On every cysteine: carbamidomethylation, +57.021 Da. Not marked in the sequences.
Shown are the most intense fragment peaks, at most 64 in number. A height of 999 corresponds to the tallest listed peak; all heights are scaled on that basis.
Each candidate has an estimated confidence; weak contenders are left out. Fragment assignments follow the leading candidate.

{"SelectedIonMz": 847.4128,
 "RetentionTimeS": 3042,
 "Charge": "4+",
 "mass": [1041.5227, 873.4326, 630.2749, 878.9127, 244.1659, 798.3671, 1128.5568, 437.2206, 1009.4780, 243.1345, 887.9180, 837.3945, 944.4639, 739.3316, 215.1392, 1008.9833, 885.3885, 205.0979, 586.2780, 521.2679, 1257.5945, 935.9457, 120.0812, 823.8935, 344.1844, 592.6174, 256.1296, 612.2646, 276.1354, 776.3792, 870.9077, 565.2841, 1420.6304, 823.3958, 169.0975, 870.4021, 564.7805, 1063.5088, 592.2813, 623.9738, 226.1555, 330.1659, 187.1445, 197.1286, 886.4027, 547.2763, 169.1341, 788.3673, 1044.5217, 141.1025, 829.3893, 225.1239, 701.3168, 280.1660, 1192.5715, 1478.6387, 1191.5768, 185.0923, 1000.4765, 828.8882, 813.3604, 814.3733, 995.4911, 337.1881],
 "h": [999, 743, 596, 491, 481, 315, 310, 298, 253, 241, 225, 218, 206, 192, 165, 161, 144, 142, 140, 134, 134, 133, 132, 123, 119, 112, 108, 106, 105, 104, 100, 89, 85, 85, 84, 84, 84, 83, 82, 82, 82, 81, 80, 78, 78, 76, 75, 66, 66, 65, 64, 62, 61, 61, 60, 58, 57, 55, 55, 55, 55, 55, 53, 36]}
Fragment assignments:
- y2, 244.17
- y5, 547.28
- y8, 776.38
- y9, 873.43
- y9(2+), 437.22
- y10, 944.46
- y11, 1041.52
- y11(2+), 521.27
- y12, 1128.56
- y12(2+), 564.78
- y13, 1257.59
- b2, 205.10
- b3, 276.14
- b7, 813.36
- b9, 1063.51
- b10, 1191.58
- b12, 1420.63
- b13(2+), 739.33
- b15(2+), 837.39
- b16(2+), 887.92
- b18(2+), 1008.98
- y2-18, 226.16
- b15-17(2+), 828.89
- b16-18(2+), 878.91
- b17-17(2+), 935.95
- b18-17(2+), 1000.48
- internal-PA-28, 141.10
- internal-PA, 169.10
- internal-PV-28, 169.13
- internal-SP, 185.09
- internal-TI-28, 187.14
- internal-PV, 197.13
- internal-TI, 215.14
- internal-IE-18, 225.12
- internal-IE, 243.13
- internal-SPA, 256.13
- internal-LES, 330.17
- internal-TIE, 344.18
- imm. F, 120.08
- y12(2+) iso1, 565.28
- b15-17(2+) iso1, 829.39
- b18(2+) iso1, 1009.48
- b10 iso1, 1192.57
Ranking:
- FGAYM(ox)QVHIQNDGPVTIELESPAPGTATSDPK: 0.99
Modifications: oxidation on M5
Chemical formula: C148H228N38O51S
Share of listed intensity explained: 75%
Backbone bonds with an ion: 18 of 31
Protein match: D-aminoacyl-tRNA deacylase 1 (DTD1, Q8TEA8)
Order not shown by the fragments: F1-G2, Y4-V7, H8-I9, N11-D12, P14-V15, I17-E18, G25-A27, T28-D30, P31-K32

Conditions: The sample material stems from Homo sapiens. The sample was digested using trypsin. Fragmentation type: HCD.